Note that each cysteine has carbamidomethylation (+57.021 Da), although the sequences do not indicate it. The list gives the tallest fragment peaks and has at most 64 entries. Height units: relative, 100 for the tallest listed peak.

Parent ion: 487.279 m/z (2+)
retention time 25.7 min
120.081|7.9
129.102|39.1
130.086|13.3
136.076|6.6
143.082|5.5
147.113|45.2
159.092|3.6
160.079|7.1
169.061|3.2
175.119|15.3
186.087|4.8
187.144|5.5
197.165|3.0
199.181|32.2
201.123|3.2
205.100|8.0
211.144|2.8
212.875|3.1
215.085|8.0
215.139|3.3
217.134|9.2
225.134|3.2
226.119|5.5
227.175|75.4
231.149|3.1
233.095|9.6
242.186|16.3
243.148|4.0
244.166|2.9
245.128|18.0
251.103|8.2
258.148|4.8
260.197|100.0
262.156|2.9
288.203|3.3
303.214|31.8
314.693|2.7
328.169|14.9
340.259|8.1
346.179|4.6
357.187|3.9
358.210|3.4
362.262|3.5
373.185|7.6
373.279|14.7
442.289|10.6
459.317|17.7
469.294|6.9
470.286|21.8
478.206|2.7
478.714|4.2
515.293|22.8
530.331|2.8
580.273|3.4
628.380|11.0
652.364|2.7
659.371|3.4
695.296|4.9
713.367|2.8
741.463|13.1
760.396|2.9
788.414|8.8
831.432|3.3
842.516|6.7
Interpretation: MTILPDKR (99%)
PTMs: none | Monoisotopic mass: 972.5426 Da | Matched intensity: 21% | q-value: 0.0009 | Protein: Synaptotagmin-11 (SYT11, Q9BT88) | Neutral mass: 972.543 Da | Order not fixed by the main ion series: P5-D6
Fragment assignments:
303.214 y2
515.293 y4
175.119 y1
328.169 b3-H2O
741.463 y6
628.380 y5
233.095 b2
205.100 a2
215.085 b2-H2O
842.516 y7
258.148 y4^2
346.179 b3
314.693 y5^2

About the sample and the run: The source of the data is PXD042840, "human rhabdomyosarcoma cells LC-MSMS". The specimen is from Homo sapiens. Sample details: strain: RD cell line; EV-A71 strain H; material: cells; medium: DMEM with 2% FBS; treatment: EV-A71 infection + vehicle (PBS); dose: MOI 0.01; time: 24 h. Protease for the digest: trypsin. For these measurements the instrument was Q Exactive HF and fragmentation was done by HCD.